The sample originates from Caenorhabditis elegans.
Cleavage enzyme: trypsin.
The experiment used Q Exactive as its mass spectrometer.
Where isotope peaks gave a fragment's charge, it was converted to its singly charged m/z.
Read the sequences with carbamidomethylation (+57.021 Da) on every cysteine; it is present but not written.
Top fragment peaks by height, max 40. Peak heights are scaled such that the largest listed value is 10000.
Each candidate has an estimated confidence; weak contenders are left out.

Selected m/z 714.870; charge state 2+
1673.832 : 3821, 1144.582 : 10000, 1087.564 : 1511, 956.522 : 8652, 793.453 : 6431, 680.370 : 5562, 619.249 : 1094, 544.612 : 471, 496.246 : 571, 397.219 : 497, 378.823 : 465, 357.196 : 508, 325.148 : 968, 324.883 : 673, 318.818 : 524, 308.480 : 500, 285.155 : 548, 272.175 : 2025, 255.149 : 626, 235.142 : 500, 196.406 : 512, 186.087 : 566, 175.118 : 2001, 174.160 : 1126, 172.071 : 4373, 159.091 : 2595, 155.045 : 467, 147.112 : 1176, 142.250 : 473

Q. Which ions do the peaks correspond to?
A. 175.118 y1 +R; 496.246 y4 +TGY; 680.370 y6 +AL; 793.453 y7 +L; 956.522 y8 +Y; 1087.564 y9 +M; 1144.582 y10 +G; 172.071 b2 +GN; 285.155 b3 +L; 155.045 b2-NH3; 325.148 b4-NH3; 619.249 b6-NH3

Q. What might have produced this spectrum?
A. GNLGMYLALTGYR
Confidence in the match: high